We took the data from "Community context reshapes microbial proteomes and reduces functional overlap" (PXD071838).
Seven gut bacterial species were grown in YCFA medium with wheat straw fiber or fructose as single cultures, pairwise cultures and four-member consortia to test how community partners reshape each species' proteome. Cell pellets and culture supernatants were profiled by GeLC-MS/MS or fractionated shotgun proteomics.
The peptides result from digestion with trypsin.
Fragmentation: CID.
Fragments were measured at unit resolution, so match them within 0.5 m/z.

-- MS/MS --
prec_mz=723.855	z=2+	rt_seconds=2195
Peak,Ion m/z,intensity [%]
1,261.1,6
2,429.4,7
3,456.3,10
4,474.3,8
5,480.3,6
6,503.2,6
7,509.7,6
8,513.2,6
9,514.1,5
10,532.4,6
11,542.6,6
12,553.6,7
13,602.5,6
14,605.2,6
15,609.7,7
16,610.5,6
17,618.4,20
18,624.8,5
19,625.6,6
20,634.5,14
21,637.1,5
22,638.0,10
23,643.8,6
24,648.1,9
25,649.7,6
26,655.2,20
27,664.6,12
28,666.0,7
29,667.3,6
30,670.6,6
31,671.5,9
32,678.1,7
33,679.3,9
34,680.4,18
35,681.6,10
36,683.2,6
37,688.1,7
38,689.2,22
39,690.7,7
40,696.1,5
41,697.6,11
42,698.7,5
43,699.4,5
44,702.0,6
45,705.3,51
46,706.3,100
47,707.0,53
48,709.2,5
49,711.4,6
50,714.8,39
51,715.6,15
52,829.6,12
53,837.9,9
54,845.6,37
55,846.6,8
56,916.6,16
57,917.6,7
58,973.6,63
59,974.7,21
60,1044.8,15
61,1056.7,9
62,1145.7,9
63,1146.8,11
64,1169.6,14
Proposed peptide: ATETAGANLDELNK
Chance of being right: 0.99
Close rivals: none found
Modified residues: none; Molecular formula: C59H99N17O25; Calculated monoisotopic mass: 1445.6998 Da; Matched intensity: 37%; Bonds covered: 8 of 13; Source protein: Translational regulator CsrA (csrA, A0A1M5ZX68); Position in protein: 58-71; Order not shown by the fragments: A1-T2, N8-L9, D10-L12, N13-K14
Explained peaks: 261.1 = y2, 618.4 = y5, 845.6 = y7, 916.6 = y8, 973.6 = y9, 1044.8 = y10, 1145.7 = y11, 638.0 = y12 2+, 474.3 = b5, 602.5 = b7, 829.6 = b9, 456.3 = b5-H2O, 513.2 = b6-H2O, 699.4 = b8-NH3, 1056.7 = b11-NH3, 1169.6 = b12-NH3, 714.8 = parent-H2O 2+, 846.6 = y7 M+1, 917.6 = y8 M+1, 974.7 = y9 M+1